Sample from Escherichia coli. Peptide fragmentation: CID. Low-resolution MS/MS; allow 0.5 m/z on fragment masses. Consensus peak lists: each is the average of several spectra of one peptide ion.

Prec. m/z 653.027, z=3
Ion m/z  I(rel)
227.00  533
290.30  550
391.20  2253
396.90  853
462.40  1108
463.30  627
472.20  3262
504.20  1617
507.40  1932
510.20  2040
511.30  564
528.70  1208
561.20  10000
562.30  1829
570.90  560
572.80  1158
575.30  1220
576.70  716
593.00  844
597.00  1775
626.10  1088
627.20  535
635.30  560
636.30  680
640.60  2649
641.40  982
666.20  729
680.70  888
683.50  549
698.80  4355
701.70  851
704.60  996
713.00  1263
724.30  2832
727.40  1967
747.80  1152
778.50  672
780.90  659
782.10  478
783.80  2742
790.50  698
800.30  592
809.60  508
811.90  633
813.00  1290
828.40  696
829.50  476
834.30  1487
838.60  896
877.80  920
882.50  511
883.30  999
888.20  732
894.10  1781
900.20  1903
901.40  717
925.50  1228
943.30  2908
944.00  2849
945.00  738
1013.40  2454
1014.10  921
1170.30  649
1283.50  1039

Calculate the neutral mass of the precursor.
1956.059 Da = 3 × (m/z − 1.00728).

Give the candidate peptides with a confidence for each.
GIIIISSEMPELLGITDR
Certainty: 99%

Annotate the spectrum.
* 391.20 = y3
* 504.20 = y4
* 507.40 = y9++
* 510.20 = b5
* 511.30 = b5 M+1
* 561.20 = y5
* 562.30 = y5 M+1
* 572.80 = y10++
* 576.70 = b11-H2O++
* 666.20 = b7-H2O
* 680.70 = y12++
* 698.80 = b13++
* 724.30 = y13++
* 727.40 = b14++
* 780.90 = y14++
* 783.80 = b15++
* 828.40 = y15-H2O++
* 834.30 = b16++
* 894.10 = y16++
* 1013.40 = y9
* 1170.30 = b11
* 1283.50 = b12

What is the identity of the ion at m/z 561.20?
The peak at m/z 561.20 comes from y5, that is, the last 5 residues (GITDR), charge 1+.

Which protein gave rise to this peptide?
Galactose/methyl galactoside import ATP-binding protein MglA (mglA, P0AAG8), residues 458 to 475.

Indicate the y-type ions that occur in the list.
y3, y4, y5, y9, y10, y12, y13, y14 and y16.

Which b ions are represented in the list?
b5, b11, b12, b13, b14, b15 and b16.